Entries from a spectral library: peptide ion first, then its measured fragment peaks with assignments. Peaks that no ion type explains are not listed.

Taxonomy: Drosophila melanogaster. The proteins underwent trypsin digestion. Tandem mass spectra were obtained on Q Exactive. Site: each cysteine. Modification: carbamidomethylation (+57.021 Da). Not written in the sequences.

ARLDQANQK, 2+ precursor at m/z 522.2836
moz=84.045; y=24; ann=imm Q-NH3
moz=84.081; y=201; ann=imm K-NH3
moz=86.097; y=135; ann=imm L/I
moz=101.071; y=35; ann=imm Q
moz=129.102; y=999; ann=y1-H2O
moz=130.086; y=68; ann=y1-NH3
moz=147.113; y=120; ann=y1
moz=211.119; y=27; ann=b2-NH3
moz=258.144; y=116; ann=y2-NH3
moz=456.256; y=113; ann=b4
moz=513.767; y=150; ann=parent-NH3++
moz=584.314; y=121; ann=b5
moz=588.311; y=23; ann=y5
moz=655.354; y=107; ann=b6
moz=769.392; y=129; ann=b7
moz=816.421; y=25; ann=y7
moz=897.458; y=74; ann=b8
Confidence: confident, 99%

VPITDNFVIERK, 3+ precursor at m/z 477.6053
moz=120.081; y=999; ann=imm F
moz=129.102; y=297; ann=y1-H2O
moz=130.086; y=97; ann=y1-NH3
moz=147.113; y=170; ann=y1
moz=169.133; y=100; ann=a2
moz=197.128; y=114; ann=b2
moz=303.214; y=116; ann=y2
moz=432.257; y=218; ann=y3
moz=444.582; y=210; ann=y11+++
moz=541.262; y=147; ann=int(PITDN)
moz=545.340; y=902; ann=y4
moz=561.301; y=306; ann=y9++
moz=617.844; y=98; ann=y10++
moz=640.333; y=118; ann=b6
moz=644.411; y=333; ann=y5
moz=666.366; y=136; ann=y11++
moz=688.329; y=148; ann=int(PITDNF)
moz=1020.546; y=117; ann=y8
moz=1121.588; y=211; ann=y9
Confidence: confident, 99%

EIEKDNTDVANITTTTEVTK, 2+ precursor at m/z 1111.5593
moz=215.139; y=170; ann=a2
moz=240.134; y=304; ann=int(EK-H2O)
moz=243.134; y=125; ann=b2
moz=248.160; y=344; ann=y2
moz=258.145; y=100; ann=int(EK)
moz=347.228; y=232; ann=y3
moz=372.177; y=115; ann=b3
moz=476.267; y=159; ann=y4
moz=577.321; y=172; ann=y5
moz=597.285; y=250; ann=b5-H2O
moz=615.294; y=243; ann=b5
moz=678.361; y=213; ann=y6
moz=729.341; y=128; ann=b6
moz=779.420; y=238; ann=y7
moz=830.393; y=102; ann=b7
moz=880.460; y=652; ann=y8
moz=925.970; y=236; ann=y17++
moz=927.416; y=117; ann=b8-H2O
moz=945.421; y=170; ann=b8
moz=990.500; y=188; ann=y18++
moz=993.544; y=204; ann=y9
moz=1044.490; y=148; ann=b9
moz=1102.550; y=619; ann=parent-H2O++
moz=1103.049; y=999; ann=parent-NH3++
moz=1107.593; y=341; ann=y10
moz=1115.520; y=111; ann=b10
moz=1178.624; y=577; ann=y11
moz=1277.695; y=291; ann=y12
moz=1342.644; y=152; ann=b12
moz=1392.720; y=273; ann=y13
moz=1493.781; y=217; ann=y14
moz=1607.817; y=231; ann=y15
moz=1722.839; y=384; ann=y16
Confidence: confident, 99%